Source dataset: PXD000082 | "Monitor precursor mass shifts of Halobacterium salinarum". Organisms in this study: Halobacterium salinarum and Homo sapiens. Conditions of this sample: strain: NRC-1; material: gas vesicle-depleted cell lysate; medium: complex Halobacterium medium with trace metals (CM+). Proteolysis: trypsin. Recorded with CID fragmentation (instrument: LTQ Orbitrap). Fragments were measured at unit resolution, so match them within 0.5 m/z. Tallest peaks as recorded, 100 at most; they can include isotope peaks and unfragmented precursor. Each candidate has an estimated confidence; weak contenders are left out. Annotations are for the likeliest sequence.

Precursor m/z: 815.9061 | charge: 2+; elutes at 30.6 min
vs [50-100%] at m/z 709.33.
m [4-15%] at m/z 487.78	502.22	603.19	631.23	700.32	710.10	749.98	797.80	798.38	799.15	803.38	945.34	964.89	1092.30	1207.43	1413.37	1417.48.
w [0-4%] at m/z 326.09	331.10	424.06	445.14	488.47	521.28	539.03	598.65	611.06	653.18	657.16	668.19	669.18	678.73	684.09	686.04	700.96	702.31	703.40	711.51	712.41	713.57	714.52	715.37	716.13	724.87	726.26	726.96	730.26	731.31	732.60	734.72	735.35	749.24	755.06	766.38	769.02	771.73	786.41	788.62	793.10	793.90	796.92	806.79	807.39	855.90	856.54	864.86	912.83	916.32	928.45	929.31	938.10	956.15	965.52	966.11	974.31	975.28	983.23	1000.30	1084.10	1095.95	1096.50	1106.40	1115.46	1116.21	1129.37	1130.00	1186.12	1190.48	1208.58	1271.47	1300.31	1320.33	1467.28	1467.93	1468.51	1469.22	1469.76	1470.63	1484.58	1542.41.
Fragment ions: y13^2+ = 709.33, y11 = 1207.43, y10 = 1092.30, y13 = 1417.48, y9 = 945.34, y5 = 502.22, y13-H2O^2+ = 700.32, y6 = 631.23, b10 = 1129.37, y7 = 702.31, b5 = 539.03, b14 = 1484.58, y14^2+ = 766.38, b6-NH3 = 669.18, y11 isotope = 1208.58, y7 isotope = 703.40
Shortlist: {"VNPIDFENAEGNLAK": "99%"}
Formula: C71H111N19O25; Precursor error: -1.4 ppm; Intensity explained: 54%; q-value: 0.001; Organism: Halobacterium salinarum; Measured neutral mass: 1629.798 Da